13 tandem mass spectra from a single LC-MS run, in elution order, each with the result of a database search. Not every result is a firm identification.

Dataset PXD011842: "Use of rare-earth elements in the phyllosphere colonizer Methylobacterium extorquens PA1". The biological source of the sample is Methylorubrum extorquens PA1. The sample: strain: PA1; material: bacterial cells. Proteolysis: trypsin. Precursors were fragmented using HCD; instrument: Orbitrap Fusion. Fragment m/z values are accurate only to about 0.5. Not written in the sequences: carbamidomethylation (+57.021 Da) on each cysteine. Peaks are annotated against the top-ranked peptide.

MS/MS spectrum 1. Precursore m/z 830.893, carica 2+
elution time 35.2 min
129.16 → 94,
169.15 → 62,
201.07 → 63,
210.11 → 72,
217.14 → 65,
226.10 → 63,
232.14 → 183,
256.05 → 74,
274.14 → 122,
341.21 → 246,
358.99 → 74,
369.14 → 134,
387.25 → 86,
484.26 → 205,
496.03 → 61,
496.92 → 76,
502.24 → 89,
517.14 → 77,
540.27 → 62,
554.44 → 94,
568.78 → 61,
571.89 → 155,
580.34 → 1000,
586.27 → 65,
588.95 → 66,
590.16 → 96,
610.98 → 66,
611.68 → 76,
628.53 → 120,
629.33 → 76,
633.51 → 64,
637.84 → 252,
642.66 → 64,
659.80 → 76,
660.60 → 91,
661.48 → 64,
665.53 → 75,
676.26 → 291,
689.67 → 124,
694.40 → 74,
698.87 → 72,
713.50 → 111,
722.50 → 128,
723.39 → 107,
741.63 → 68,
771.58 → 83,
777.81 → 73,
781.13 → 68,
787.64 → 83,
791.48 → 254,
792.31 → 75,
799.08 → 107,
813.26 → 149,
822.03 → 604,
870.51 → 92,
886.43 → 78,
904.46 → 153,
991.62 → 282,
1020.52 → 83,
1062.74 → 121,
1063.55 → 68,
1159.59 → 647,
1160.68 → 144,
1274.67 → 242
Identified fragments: 232.14 = y2 +GR; 676.26 = y7; 791.48 = y8 +N(+0.98); 904.46 = y9 +L; 991.62 = y10 +S; 1062.74 = y11 +A; 1159.59 = y12 +P; 580.34 = y12^2; 1274.67 = y13 +D; 637.84 = y13^2; 694.40 = y14^2 +I; 217.14 = b2 +ES; 274.14 = b3 +G; 387.25 = b4 +I; 502.24 = b5 +D; 870.51 = b9; 886.43 = y9-H2O; 256.05 = b3-H2O; 369.14 = b4-H2O; 484.26 = b5-H2O; 822.03 = p-H2O^2; 792.31 = y8+i; 1063.55 = y11+i; 1160.68 = y12+i
Ranked matches:
* ESGIDPASLN(+0.98)GSGKDGR, very strong, 98%
PTMs: deamidation on N10
Bond coverage: 10 of 16
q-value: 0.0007
Neutral mass: 1659.771 Da

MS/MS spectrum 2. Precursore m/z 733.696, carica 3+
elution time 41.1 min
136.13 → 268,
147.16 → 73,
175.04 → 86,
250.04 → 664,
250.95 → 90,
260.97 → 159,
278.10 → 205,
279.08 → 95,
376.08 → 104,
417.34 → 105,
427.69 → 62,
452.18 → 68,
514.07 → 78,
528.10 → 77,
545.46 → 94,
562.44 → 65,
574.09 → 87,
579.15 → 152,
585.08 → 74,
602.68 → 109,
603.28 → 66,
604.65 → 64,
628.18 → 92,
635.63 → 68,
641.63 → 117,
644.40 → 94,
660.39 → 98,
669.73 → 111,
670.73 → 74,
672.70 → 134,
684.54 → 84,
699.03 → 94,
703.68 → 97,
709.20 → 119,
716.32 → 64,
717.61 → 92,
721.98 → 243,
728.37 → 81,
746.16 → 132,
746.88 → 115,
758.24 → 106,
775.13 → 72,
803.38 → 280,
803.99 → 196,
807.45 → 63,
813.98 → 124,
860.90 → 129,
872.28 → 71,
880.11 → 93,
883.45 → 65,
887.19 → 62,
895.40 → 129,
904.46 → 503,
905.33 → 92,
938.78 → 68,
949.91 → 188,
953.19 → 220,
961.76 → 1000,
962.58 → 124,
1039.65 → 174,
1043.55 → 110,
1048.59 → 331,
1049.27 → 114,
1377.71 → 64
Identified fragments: 147.16 = y1 +K; 417.34 = y4 +GNV; 545.46 = y5 +K; 660.39 = y6 +N(+0.98); 672.70 = y12^2; 746.88 = y13^2 +F; 803.38 = y14^2 +N; 860.90 = y15^2 +N; 574.09 = y15^3; 904.46 = y16^2 +S; 603.28 = y16^3; 961.76 = y17^2 +D; 278.10 = b2 +NY; 376.08 = b3-NH3; 250.04 = a2; 452.18 = a4; 136.13 = imm(Y)
Ranked matches:
* NYDSNNFSDLKQIN(+0.98)KGNVK, weak, 55%
* NYDSNN(+0.98)FSDLKQINKGNVK, very weak, 30%
* NYDSN(+0.98)NFSDLKQINKGNVK, very weak, 10%
Positional isomers that this scan does not fully resolve.
Neutral mass: 2198.066 Da

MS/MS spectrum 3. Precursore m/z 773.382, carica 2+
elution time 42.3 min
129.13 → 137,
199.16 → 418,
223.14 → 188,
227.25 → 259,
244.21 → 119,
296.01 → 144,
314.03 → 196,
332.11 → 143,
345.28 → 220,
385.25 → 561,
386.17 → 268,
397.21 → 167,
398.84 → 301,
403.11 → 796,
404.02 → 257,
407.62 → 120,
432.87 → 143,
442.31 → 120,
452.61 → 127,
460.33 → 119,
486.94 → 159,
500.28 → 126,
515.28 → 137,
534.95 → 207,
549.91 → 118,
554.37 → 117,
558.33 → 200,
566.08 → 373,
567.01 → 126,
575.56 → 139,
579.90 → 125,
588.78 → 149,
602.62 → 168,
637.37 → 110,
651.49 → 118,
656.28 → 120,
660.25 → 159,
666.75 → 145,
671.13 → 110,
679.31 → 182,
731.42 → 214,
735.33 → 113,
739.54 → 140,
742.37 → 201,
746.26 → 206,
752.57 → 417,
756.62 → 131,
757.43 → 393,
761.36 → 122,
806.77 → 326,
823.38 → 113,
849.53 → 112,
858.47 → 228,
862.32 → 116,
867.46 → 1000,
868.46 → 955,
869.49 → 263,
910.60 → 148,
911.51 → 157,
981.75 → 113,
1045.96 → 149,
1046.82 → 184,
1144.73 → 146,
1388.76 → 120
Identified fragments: 558.33 = y5; 867.46 = y8 +PPD; 651.49 = y12^2; 1388.76 = y13 +S; 332.11 = b4; 403.11 = b5 +A; 566.08 = b6 +Y; 679.31 = b7 +I; 129.13 = y1-H2O; 656.28 = y6-NH3; 314.03 = b4-H2O; 385.25 = b5-H2O or y7^2; 404.02 = b5+i; 567.01 = b6+i
Ranked matches:
* (+43.01)-GGSSAYIPPDPAKDK, strong, 85%
* something else, very weak, 15%
PTMs: carbamylation on the N-terminus
Bond coverage: 7 of 14
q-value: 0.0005
Neutral mass: 1544.749 Da

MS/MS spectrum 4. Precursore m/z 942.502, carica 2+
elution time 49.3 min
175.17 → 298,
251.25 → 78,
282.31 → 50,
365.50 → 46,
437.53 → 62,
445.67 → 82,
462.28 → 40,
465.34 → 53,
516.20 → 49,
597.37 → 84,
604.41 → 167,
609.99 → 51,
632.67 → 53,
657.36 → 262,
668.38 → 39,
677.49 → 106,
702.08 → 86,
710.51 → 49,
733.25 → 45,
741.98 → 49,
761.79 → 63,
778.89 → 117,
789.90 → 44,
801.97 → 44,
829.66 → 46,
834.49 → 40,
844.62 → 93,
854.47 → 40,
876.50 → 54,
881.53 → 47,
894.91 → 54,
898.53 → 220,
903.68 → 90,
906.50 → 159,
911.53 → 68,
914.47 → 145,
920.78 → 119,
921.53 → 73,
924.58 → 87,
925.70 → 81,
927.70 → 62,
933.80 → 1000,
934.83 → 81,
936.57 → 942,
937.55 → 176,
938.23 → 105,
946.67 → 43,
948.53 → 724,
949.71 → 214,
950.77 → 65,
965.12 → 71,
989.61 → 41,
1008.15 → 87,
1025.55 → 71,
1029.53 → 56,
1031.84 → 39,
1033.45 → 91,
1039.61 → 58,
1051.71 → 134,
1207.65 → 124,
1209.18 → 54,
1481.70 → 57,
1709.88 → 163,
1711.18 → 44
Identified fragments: 175.17 = y1 +R; 936.57 = y8; 1051.71 = y9 +N(+0.98); 1207.65 = y10 +R; 604.41 = y10^2; 710.51 = y12^2 +PD; 778.89 = y13^2 +H; 829.66 = y14^2 +T; 465.34 = b4; 677.49 = b6 +PD; 948.53 = b8 +RN(+0.98); 1481.70 = b13; 1709.88 = b15 +LD; 933.80 = p-H2O^2; 937.55 = y8+i; 949.71 = b8+i
Ranked matches:
* LLTHPDRN(+0.98)GIVYTLDR, strong, 90%
PTMs: deamidation on N8
Bond coverage: 8 of 15
Neutral mass: 1882.989 Da

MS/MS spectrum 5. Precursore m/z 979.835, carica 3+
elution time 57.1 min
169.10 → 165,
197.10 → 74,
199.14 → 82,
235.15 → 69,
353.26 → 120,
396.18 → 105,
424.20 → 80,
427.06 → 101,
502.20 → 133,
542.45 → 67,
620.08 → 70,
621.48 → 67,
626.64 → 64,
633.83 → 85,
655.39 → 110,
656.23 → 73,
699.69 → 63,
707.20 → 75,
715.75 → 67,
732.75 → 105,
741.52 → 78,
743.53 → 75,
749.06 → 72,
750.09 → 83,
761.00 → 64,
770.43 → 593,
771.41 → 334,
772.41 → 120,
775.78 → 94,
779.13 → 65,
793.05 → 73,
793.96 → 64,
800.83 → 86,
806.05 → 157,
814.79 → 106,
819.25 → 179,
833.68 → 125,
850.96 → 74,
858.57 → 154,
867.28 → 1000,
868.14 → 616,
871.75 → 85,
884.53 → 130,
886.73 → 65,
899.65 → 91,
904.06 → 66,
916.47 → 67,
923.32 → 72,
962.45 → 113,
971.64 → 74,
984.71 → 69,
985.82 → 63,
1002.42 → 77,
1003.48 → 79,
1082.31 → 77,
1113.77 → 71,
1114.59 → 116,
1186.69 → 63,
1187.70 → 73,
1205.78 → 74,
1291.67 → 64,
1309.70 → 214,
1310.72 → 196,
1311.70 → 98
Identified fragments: 770.43 = y7; 984.71 = y9 +TL; 1113.77 = y10 +E; 1309.70 = y12 +PV; 867.28 = y17^2; 1002.42 = b10; 502.20 = b10^2; 779.13 = b16^2; 814.79 = b17^2 +A; 1291.67 = y12-H2O; 761.00 = y15-H2O^2; 199.14 = b2-NH3; 353.26 = b4-NH3; 1186.69 = b12-H2O; 741.52 = b15-H2O^2; 655.39 = y6-H2O or y12^2; 771.41 = y7+i
Ranked matches:
* SQGPNHQGPVTTPPTGAPVETLPENIAAR via the M+1 peak, strong, 85%
* something else, very weak, 15%
PTMs: none
Bond coverage: 7 of 28
Neutral mass: 2936.483 Da (M+1 peak)

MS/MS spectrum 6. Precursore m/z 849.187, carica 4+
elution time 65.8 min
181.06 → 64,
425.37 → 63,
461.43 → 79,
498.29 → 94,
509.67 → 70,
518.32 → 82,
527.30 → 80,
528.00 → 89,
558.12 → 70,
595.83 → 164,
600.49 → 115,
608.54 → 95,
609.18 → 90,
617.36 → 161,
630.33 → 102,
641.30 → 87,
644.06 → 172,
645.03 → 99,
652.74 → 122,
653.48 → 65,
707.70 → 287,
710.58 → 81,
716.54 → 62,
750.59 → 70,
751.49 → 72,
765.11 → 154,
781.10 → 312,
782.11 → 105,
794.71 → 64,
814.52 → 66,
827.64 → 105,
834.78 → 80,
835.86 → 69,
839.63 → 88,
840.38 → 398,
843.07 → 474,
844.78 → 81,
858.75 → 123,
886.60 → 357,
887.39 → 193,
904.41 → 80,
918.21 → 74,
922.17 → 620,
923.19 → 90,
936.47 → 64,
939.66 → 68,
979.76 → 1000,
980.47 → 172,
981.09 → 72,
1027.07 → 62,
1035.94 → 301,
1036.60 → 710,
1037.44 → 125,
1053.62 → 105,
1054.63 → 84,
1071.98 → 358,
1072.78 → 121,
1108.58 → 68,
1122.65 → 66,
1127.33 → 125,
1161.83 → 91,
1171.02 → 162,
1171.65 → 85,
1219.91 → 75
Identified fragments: 707.70 = y12^2; 765.11 = y13^2 +D; 814.52 = y14^2 +V; 843.07 = y15^2 +G; 886.60 = y16^2 +S; 922.17 = y17^2 +A; 979.76 = y18^2 +D; 1071.98 = y20^2 +AL; 1171.02 = y22^2 +PT; 781.10 = y22^3; 939.66 = b9; 1053.62 = b10 +N; 527.30 = b10^2; 498.29 = y4-NH3; 1027.07 = y19-H2O^2; 1161.83 = y22-H2O^2; 1035.94 = y19^2 or b30^3; 844.78 = p-H2O^4
Ranked matches:
* QIAM(+15.99)HVAATNPTALDASGVDQAVVERESNILR via the M+1 peak, strong, 85%
* something else, very weak, 15%
PTMs: oxidation on M4
Bond coverage: 10 of 31
Neutral mass: 3392.719 Da (M+1 peak)

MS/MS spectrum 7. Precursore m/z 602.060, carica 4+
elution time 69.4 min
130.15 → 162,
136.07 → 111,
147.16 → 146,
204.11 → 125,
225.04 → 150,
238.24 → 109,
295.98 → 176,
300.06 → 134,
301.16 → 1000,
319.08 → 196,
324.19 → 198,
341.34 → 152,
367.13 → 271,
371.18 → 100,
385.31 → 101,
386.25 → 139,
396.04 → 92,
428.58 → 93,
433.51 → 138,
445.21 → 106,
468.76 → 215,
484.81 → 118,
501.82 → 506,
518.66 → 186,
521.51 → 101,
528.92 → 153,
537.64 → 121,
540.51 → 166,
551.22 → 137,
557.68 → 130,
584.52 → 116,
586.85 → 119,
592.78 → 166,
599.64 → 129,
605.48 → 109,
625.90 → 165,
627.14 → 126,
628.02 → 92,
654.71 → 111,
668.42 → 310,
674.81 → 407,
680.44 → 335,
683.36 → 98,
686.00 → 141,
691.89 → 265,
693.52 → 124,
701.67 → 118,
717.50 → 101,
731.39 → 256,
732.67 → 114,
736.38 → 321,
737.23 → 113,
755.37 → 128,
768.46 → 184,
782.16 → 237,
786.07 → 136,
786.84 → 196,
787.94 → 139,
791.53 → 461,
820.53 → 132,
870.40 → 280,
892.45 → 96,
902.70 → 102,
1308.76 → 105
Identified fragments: 147.16 = y1 +K; 204.11 = y2 +G; 301.16 = y3 +P; 584.52 = y6 +ALV; 731.39 = y7 +F; 599.64 = y11^2; 691.89 = y13^2 +GK; 786.07 = y15^2 +GM; 680.44 = y20^3; 367.13 = b2 +(+43.01)-WH; 736.38 = b6; 130.15 = y1-NH3; 892.45 = b8 or y17^2; 737.23 = b6+i
Ranked matches:
* (+43.01)-WHPGTNVGMGKDHTLFALVPGK, strong, 85%
* something else, very weak, 15%
PTMs: carbamylation on the N-terminus
Bond coverage: 10 of 21
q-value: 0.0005
Neutral mass: 2404.211 Da

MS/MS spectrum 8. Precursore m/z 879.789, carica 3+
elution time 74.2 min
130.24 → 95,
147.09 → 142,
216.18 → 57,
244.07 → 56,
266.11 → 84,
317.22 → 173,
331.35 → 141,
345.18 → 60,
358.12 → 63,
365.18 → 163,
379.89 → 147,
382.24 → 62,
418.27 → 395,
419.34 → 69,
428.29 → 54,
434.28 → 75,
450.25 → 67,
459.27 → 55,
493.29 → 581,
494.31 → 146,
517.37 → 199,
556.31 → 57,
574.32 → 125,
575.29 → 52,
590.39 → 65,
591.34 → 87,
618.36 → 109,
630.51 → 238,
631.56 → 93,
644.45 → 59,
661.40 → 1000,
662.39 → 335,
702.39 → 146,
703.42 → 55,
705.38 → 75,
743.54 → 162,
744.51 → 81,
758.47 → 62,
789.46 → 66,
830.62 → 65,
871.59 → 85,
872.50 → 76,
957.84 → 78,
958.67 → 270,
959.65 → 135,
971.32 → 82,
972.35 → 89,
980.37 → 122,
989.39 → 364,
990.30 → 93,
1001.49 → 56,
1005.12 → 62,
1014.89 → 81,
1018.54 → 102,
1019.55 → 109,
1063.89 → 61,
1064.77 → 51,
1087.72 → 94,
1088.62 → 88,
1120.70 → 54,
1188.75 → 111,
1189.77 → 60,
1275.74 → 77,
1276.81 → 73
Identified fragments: 147.09 = y1 +K; 317.22 = y3 +GI; 418.27 = y4 +T; 517.37 = y5 +V; 630.51 = y6 +L; 743.54 = y7 +I; 871.59 = y8 +Q; 958.67 = y9 +S; 1087.72 = y10 +E; 1188.75 = y11 +T; 1275.74 = y12 +S; 702.39 = y13^2 +Q; 989.39 = y18^2; 365.18 = b3 +(+43.01)-AIH; 493.29 = b4 +Q; 590.39 = b5 +P; 661.40 = b6 +A; 331.35 = b6^2; 758.47 = b7 +P; 379.89 = b7^2; 428.29 = b8^2 +P; 1018.54 = b9 +Y; 644.45 = b6-NH3; 1001.49 = b9-NH3; 419.34 = y4+i; 494.31 = b4+i; 631.56 = y6+i; 662.39 = b6+i; 744.51 = y7+i; 959.65 = y9+i; 1276.81 = y12+i
Ranked matches:
* (+43.01)-AIHQPAPPYTDQSTESQILVTGIK, strong, 85%
* something else, very weak, 15%
PTMs: carbamylation on the N-terminus
Bond coverage: 19 of 23
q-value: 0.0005
Neutral mass: 2636.345 Da

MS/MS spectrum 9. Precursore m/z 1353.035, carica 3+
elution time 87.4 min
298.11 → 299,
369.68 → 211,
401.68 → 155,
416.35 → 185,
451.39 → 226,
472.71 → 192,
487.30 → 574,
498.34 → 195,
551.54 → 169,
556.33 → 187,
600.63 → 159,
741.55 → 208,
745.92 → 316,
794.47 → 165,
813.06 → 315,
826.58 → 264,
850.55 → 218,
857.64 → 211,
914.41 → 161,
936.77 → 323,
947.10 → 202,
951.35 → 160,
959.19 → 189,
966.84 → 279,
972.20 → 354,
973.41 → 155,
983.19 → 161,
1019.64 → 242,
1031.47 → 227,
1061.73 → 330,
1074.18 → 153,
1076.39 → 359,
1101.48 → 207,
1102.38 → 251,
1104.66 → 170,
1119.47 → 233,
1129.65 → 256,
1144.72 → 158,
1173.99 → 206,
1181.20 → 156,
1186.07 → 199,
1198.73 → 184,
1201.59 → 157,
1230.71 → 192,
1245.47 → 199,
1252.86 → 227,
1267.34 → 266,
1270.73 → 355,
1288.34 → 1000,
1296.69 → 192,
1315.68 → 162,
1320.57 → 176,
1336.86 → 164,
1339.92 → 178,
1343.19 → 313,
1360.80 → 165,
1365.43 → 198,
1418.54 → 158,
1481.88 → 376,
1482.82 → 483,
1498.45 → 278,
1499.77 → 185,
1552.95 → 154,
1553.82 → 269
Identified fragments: 487.30 = y8^2; 1102.38 = y9 +E; 1129.65 = y19^2; 1315.68 = b12; 1499.77 = b14 +LA; 850.55 = b16^2 +AE; 914.41 = b8-NH3; 1481.88 = b14-H2O; 1482.82 = b14-NH3; 1553.82 = b15-NH3
Ranked matches:
* RPFVQTSDEIAALAAEVRDPNYRIAVAEDGIHVYNR via the M+1 peak, very weak, 35%
* something else, moderate, 65%
Neutral mass: 4056.083 Da (M+1 peak)

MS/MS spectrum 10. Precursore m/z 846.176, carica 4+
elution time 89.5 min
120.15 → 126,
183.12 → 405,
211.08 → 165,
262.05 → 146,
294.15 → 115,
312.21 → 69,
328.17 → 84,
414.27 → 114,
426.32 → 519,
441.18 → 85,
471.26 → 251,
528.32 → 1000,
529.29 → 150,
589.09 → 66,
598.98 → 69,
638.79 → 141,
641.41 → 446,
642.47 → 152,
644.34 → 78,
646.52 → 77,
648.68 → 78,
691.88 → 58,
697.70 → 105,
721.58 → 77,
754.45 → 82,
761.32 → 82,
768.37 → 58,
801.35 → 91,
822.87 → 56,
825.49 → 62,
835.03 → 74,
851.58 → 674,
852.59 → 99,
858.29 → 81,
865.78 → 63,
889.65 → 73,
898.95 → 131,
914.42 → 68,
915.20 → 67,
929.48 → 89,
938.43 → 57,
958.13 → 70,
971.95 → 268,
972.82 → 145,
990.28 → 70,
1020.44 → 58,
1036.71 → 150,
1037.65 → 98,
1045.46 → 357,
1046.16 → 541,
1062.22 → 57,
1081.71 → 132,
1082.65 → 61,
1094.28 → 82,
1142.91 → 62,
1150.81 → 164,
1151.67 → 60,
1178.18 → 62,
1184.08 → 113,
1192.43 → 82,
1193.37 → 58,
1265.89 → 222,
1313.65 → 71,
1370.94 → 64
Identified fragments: 414.27 = y4; 471.26 = y5 +G; 528.32 = y6 +G; 641.41 = y7 +I; 754.45 = y8 +L; 851.58 = y9 +P; 426.32 = y9^2; 1081.71 = y11 +TE; 646.52 = y13^2 +PI; 262.05 = b2 +FN; 644.34 = b12^2; 971.95 = b18^2; 1045.46 = b19^2 +F; 697.70 = b19^3; 1094.28 = b20^2 +P; 1150.81 = b21^2 +I; 801.35 = b22^3 +T; 1265.89 = b23^2 +E; 1370.94 = b25^2 +PL; 889.65 = b17-H2O^2; 1036.71 = b19-H2O^2; 938.43 = a9; 120.15 = imm(F); 529.29 = y6+i; 642.47 = y7+i; 852.59 = y9+i; 1082.65 = y11+i
Ranked matches:
* FNNDFAGSILAHGHGEQFFPITEPLIGGPAAR via the M+1 peak, moderate, 80%
* FNN(+0.98)DFAGSILAHGHGEQFFPITEPLIGGPAAR, very weak, 5%
Neutral mass: 3380.675 Da (M+1 peak)

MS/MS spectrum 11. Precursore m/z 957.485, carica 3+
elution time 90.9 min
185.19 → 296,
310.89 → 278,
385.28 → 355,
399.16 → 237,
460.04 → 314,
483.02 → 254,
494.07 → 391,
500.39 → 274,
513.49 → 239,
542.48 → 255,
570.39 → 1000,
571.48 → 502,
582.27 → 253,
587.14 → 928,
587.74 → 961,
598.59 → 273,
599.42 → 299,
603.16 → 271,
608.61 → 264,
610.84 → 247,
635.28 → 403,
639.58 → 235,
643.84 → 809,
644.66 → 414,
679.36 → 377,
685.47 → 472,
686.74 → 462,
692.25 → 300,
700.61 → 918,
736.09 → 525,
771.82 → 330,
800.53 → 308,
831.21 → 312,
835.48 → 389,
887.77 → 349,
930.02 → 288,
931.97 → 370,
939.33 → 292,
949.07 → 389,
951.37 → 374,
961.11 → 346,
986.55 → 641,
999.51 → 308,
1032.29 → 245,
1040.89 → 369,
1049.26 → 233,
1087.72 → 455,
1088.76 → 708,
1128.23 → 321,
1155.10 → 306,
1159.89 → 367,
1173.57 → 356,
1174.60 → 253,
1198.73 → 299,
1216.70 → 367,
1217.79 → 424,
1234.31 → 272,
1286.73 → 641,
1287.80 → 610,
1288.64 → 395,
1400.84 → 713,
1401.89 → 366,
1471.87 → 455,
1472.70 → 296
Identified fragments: 385.28 = y3 +PIR; 513.49 = y4 +K; 570.39 = y5 +G; 685.47 = y6 +N(+0.98); 800.53 = y7 +D; 986.55 = y8 +W; 494.07 = y8^2; 1087.72 = y9 +T; 1216.70 = y10 +E; 1400.84 = y12 +LA; 1471.87 = y13 +A; 185.19 = b2 +IA; 1173.57 = b10; 643.84 = b11^2 +L; 700.61 = b12^2 +I; 736.09 = b13^2 +A; 1198.73 = y10-H2O; 571.48 = y5+i; 1174.60 = b10+i; 1401.89 = y12+i; 1472.70 = y13+i
Ranked matches:
* IADRMEDNLDLIALAETWDN(+0.98)GKPIR, strong, 95%
PTMs: deamidation on N20
Bond coverage: 13 of 24
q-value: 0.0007
Neutral mass: 2869.433 Da

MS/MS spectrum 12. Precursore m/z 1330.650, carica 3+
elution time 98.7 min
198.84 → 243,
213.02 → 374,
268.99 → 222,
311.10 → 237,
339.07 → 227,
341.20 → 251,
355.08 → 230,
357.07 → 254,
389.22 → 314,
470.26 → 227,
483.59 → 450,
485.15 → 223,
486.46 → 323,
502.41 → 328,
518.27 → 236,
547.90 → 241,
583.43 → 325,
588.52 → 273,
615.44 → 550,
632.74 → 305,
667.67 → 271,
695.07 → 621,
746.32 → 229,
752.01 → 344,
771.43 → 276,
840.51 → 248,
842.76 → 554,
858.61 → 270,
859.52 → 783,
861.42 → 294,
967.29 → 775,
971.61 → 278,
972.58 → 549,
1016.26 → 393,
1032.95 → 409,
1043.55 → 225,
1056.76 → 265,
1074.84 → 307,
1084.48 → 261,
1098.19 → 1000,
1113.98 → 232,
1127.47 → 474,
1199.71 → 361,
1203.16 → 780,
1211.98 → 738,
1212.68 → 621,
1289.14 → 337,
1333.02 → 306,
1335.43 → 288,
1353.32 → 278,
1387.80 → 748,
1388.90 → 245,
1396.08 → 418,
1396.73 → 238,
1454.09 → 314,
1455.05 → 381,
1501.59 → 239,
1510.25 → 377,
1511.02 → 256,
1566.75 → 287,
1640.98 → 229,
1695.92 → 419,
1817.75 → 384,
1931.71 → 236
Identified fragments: 389.22 = y3 +KNK; 518.27 = y4 +E; 746.32 = y6 +DI; 859.52 = y7 +L; 972.58 = y8 +I; 1387.80 = y12; 752.01 = y13^2 +D; 967.29 = y17^2; 1016.26 = y18^2 +V; 1098.19 = y19^2 +Y; 1203.16 = y21^2 +PL; 1289.14 = y23^2 +GN; 1396.08 = y25^2 +QS; 1454.09 = y26^2 +D; 1817.75 = y32^2; 1211.98 = y32^3; 357.07 = b4; 583.43 = b6 +PE; 858.61 = b8 +QF; 971.61 = b9 +I; 1084.48 = b10 +L; 1199.71 = b11 +D; 339.07 = b4-H2O; 840.51 = y22^3 or b8-H2O; 1113.98 = b21-H2O^2 or b21-NH3^2; 1388.90 = y12+i
Ranked matches:
* SGPDPEQFILDQSGNPLYVAN(+0.98)EDDSQVTILDIEKNK, moderate, 70%
* SGPDPEQFILDQSGNPLYVANEDDSQ(+0.98)VTILDIEKNK, very weak, 25%
Positional isomers that this scan does not fully resolve.
Neutral mass: 3988.928 Da

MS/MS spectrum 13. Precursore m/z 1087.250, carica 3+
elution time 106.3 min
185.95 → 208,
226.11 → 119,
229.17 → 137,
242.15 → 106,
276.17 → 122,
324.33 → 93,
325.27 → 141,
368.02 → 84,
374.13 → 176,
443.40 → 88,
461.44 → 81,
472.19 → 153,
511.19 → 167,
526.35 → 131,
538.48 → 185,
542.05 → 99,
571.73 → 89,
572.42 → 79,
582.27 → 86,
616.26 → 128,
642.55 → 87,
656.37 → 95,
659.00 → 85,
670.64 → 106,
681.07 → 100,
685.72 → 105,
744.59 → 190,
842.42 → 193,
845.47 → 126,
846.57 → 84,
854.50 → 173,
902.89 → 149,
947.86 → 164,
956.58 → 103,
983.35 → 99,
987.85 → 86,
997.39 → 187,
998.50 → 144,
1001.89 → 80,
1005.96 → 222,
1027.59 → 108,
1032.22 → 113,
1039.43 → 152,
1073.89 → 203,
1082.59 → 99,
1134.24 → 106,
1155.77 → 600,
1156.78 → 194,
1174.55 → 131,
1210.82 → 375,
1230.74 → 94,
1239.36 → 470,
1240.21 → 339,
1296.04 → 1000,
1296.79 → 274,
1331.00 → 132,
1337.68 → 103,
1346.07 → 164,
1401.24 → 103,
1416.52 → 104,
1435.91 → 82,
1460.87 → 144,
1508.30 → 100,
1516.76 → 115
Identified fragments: no ion series assigned
Ranked matches: unknown
Neutral mass: 3258.728 Da